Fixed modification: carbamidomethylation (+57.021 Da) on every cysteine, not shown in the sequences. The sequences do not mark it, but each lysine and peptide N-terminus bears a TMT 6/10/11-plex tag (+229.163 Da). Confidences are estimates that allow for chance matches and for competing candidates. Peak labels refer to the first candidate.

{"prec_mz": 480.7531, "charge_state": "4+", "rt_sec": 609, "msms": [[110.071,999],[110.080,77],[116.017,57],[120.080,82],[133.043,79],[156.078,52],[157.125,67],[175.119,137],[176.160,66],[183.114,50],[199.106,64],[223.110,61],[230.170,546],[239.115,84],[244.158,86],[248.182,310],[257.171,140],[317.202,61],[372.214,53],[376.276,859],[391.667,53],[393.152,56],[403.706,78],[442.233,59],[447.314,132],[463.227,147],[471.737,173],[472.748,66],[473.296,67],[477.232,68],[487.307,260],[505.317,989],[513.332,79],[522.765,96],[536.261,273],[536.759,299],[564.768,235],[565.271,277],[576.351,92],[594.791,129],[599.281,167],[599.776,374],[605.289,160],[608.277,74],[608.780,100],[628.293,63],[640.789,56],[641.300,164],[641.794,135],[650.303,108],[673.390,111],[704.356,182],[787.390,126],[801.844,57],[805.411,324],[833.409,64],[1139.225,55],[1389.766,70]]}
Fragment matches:
376.276 y1 +K
505.317 y2 +E
317.202 b1 +S
477.232 b2 +C
605.289 b3 +Q
704.356 b4 +V
805.411 b5 +T
471.737 b6²⁺ +H
536.261 b7²⁺ +E
564.768 b8²⁺ +G
487.307 y2-H2O
244.158 y2-H2O²⁺
787.390 b5-H2O
463.227 b6-NH3²⁺
599.281 b9-H2O²⁺
599.776 b9-NH3²⁺
239.115 internal-TH
110.071 imm(H)
133.043 imm(C(cam))
230.170 intact tag
536.759 b7²⁺ 13C
565.271 b8²⁺ 13C
Leading candidate: SCQVTHEGSTVEK
Chance of being right: 0.99
Elemental formula: C74[13C]8H136N20[15N]2O28S; Calculated monoisotopic mass: 1918.9824 Da; Precursor error: +0.5 ppm; Intensity explained: 68%; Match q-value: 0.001; Peptide ends: one end was not made by the enzyme; Residues the ladder does not order: S9-V11

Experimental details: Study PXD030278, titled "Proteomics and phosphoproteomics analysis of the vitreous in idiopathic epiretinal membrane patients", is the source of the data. Organism(s): Homo sapiens. Sample details: material: vitreous humor. Proteins were digested with trypsin. These are HCD spectra acquired on Orbitrap Exploris 480.